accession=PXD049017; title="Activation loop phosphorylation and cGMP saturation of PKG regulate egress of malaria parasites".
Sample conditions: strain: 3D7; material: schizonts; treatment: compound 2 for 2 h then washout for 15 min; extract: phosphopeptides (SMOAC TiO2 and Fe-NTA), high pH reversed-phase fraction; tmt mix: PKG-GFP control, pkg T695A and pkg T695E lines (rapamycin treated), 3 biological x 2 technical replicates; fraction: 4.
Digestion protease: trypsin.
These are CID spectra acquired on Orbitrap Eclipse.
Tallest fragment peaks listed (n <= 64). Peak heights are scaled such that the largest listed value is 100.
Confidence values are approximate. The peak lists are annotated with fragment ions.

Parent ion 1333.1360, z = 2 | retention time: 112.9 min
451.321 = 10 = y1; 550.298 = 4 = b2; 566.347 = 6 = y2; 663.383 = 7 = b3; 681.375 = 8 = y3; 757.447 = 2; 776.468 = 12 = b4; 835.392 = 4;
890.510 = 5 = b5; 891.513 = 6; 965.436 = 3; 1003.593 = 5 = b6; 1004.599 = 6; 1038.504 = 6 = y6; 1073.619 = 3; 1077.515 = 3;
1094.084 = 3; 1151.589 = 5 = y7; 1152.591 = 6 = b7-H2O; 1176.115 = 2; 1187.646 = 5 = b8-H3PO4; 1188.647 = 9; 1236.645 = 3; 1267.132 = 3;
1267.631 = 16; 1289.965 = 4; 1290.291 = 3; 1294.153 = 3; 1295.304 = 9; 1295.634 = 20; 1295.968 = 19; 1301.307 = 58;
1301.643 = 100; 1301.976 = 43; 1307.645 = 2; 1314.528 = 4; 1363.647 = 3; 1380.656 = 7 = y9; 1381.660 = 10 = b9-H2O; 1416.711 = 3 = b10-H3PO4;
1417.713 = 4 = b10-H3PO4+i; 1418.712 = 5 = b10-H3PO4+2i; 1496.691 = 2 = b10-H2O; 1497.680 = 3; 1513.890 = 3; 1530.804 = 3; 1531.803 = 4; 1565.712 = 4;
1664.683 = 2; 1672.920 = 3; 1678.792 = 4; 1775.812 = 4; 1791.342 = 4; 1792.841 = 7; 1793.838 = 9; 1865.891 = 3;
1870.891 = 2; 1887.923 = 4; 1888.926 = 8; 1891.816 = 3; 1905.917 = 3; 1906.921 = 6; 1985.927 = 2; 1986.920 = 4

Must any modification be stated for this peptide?
The answer is yes: a TMTpro tag on the N-terminus, phosphorylation on S7 and a TMTpro tag on K17.

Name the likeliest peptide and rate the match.
[TMTpro]-MNIINLS[Phospho]DNDINQDDDK[TMTpro]
Probability: 0.99
Lower-ranked matches: none close

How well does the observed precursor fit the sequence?
Calculated m/z 1333.1372 implies an error of -0.9 ppm.

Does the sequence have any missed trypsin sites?
No, none.

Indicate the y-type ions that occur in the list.
y1, y2, y3, y6, y7 and y9.